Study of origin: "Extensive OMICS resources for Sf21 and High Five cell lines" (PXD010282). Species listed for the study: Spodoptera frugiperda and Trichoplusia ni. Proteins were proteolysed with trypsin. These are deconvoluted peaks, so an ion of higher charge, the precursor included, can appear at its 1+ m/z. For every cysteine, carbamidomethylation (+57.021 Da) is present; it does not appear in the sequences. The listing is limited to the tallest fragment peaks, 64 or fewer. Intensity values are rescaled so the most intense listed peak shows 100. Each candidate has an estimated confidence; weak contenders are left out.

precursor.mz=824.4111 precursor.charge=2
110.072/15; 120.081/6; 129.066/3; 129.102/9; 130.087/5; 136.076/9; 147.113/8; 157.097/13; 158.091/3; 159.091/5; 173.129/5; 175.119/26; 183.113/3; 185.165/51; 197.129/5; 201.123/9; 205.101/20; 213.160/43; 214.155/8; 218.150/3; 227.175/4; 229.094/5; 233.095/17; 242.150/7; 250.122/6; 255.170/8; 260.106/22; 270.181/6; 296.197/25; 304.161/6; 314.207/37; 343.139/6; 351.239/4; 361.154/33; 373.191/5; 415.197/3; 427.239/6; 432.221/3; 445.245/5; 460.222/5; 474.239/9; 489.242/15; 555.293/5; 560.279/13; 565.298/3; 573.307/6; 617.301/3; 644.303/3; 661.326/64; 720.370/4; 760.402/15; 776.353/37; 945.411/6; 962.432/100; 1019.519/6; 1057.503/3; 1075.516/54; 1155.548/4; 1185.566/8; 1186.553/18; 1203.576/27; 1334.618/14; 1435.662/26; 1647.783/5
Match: IVTMQIWDTAGQER (99%)
Molecular formula: C71H114N20O23S | Calculated mass: 1646.8086 Da | Matched intensity: 83% | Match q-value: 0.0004 | Precursor neutral mass: 1646.808 Da | Residues whose order the peaks leave open: I1-V2
Explained peaks:
int. AG: 129.066
y1-NH3: 158.091
Imm-W: 159.091
int. VT-CO: 173.129
y1: 175.119
int. VT-H2O: 183.113
a2: 185.165
int. VT: 201.123
int. TM-CO: 205.101
b2: 213.160
int. QI-CO: 214.155
int. TM: 233.095
int. QI: 242.150
int. MQ: 260.106
b3-H2O: 296.197
y2: 304.161
b3: 314.207
int. TMQ: 361.154
int. MQI: 373.191
y3-NH3: 415.197
b4-H2O: 427.239
y3: 432.221
b4: 445.245
int. VTMQ: 460.222
int. TMQI: 474.239
y4: 489.242
b5-H2O: 555.293
y5: 560.279
b5: 573.307
y6-NH3: 644.303
y6: 661.326
y7: 776.353
y8-NH3: 945.411
y8: 962.432
y9-H2O: 1057.503
y9: 1075.516
y10-H2O: 1185.566
y10-NH3: 1186.553
y10: 1203.576
y11: 1334.618
y12: 1435.662